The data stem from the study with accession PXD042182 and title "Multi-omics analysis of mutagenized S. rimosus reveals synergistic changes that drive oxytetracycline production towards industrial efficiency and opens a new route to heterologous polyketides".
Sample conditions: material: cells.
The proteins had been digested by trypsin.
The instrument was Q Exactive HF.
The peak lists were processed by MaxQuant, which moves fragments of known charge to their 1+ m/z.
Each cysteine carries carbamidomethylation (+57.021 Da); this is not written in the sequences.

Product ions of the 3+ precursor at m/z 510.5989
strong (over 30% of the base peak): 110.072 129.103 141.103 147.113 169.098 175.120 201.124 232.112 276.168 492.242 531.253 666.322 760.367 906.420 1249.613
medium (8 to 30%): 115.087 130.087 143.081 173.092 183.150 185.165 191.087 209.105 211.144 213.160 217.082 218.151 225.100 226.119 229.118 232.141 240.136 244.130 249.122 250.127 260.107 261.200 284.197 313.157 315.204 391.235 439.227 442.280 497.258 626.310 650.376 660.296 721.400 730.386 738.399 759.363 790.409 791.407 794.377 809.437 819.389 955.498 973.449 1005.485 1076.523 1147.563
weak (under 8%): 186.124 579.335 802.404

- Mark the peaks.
  y1 +R: 175.12
y2 +T: 276.17
y5 2+ +PHD: 313.16
y7 +GH: 819.39
y8 +S: 906.42
y9 +V: 1005.49
y10 +A: 1076.52
y11 +A: 1147.56
b2 +AP: 169.10
a2: 141.10
internal TAA-H2O: 226.12
internal TAA: 244.13
immonium H: 110.07

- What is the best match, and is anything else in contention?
  1) APLTAAVSGHPHDTR [near certain, 99%]

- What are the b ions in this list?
  b2.